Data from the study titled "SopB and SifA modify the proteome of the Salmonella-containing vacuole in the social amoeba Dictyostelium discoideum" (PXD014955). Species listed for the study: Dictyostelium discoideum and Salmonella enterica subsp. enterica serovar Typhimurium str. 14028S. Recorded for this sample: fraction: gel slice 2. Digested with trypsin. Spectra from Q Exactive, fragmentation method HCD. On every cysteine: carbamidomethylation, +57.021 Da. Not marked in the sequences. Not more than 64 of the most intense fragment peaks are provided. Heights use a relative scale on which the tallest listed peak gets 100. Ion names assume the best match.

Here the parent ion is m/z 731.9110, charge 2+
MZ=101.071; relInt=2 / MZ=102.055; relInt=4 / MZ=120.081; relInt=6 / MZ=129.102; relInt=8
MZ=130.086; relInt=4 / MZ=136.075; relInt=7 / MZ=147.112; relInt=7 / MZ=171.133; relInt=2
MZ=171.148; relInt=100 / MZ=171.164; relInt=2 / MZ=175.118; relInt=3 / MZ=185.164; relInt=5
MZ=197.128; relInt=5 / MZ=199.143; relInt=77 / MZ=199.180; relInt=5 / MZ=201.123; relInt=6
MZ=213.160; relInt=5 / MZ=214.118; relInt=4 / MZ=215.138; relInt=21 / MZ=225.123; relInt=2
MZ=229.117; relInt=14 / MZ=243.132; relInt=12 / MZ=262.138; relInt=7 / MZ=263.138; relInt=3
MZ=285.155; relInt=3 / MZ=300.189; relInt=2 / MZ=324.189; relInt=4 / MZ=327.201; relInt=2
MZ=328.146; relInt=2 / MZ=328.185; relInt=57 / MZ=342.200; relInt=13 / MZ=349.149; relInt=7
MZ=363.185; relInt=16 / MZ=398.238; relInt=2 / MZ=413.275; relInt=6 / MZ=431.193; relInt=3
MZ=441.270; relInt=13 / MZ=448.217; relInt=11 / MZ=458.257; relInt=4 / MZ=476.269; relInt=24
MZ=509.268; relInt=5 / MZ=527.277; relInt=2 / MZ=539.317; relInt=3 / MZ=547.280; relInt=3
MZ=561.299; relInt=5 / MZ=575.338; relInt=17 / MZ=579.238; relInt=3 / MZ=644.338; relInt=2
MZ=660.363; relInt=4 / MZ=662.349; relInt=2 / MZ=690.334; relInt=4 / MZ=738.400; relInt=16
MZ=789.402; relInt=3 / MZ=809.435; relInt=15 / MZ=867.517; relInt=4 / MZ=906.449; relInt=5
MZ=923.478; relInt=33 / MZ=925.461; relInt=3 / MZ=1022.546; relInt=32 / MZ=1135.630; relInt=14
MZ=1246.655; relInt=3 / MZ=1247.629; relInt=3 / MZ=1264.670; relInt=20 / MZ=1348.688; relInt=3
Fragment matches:
147.11: y(1)
262.14: y(2)
363.19: y(3)
476.27: y(4)
575.34: y(5)
738.40: y(6)
809.44: y(7)
923.48: y(8)
1022.55: y(9)
1135.63: y(10)
1264.67: y(11)
199.14: b(2)
328.19: b(3)
441.27: b(4)
129.10: y(1)-H2O
130.09: y(1)-NH3
458.26: y(4)-H2O
906.45: y(8)-NH3
1246.66: y(11)-H2O
171.15: a(2)
300.19: a(3)
413.28: a(4)
185.16: internal IV-CO
197.13: internal LT-H2O
201.12: internal VE-CO
213.16: internal IV
214.12: internal VN
215.14: internal LT
225.12: internal EI-H2O
229.12: internal VE
243.13: internal EI
263.14: internal YV
285.16: internal VNA
324.19: internal VEI-H2O
327.20: internal IVN
342.20: internal VEI
349.15: internal NAY
398.24: internal IVNA
448.22: internal VNAY
102.06: immonium E
136.08: immonium Y
Best candidate: VVEIVNAYVLTDK
Confidence: secure, 99%
Formula: C67H111N15O21 | Monoisotopic mass: 1461.8079 Da | Error: -0.3 ppm | Intensity explained: 89% | Bonds covered: 11 of 12 | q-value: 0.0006 | Source protein: Major vault protein alpha (mvpA, P34118) | Organism: Dictyostelium discoideum | Precursor neutral mass: 1461.807 Da | Residues whose order the peaks leave open: none